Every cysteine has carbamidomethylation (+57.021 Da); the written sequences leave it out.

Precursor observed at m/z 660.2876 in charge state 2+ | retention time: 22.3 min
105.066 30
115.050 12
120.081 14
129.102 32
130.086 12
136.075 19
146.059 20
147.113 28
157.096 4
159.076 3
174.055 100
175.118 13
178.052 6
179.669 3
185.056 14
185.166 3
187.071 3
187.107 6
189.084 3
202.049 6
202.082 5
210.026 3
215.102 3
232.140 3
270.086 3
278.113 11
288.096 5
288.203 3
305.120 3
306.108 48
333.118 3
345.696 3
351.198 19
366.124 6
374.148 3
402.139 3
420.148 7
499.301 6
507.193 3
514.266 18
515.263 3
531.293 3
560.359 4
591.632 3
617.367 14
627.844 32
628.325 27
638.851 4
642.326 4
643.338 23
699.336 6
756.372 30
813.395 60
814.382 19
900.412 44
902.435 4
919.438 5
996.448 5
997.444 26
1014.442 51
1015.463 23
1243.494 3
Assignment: SW[Dioxidation]NSGGANYGFK (confidence 90%)
Modifications: dioxidation on W2 | Chemical formula: C58H78N16O20 | Mass error: +2.1 ppm | Intensity explained: 46% | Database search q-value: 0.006 | Source protein: tRNA nuclease WapA (wapA, Q07833) | Position in protein: 444-455 | Organism: Bacillus subtilis | Precursor neutral mass: 1318.561 Da
Annotation: 115.05 internal GG; 120.08 F immonium; 129.10 y1-H2O; 130.09 y1-NH3; 136.08 Y immonium; 147.11 y1; 202.08 internal NS; 278.11 a2; 288.10 b2-H2O; 306.11 b2; 333.12 internal W[Dioxidation]N; 351.20 y3; 402.14 b3-H2O; 420.15 b3; 507.19 b4; 514.27 y4; 699.34 y6; 756.37 y7; 813.40 y8; 900.41 y9; 996.45 y10-H2O; 997.44 y10-NH3

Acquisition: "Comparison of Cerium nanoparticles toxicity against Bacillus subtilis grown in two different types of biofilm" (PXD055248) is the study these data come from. The sample comes from Bacillus subtilis. The study compares the proteome of Bacillus subtilis grown in two biofilm modes, pellicle biofilm and swarming, and the bacterial response to cerium oxide and SiO2 nanoparticles at high and low concentrations in each mode. Shotgun proteomics was used to find differences linked to growth mode, such as sporulation, and to nanoparticle exposure, such as iron homeostasis. Recorded for this sample: strain: NCIB3610. Protein digestion was performed with trypsin. Data acquired on Q Exactive.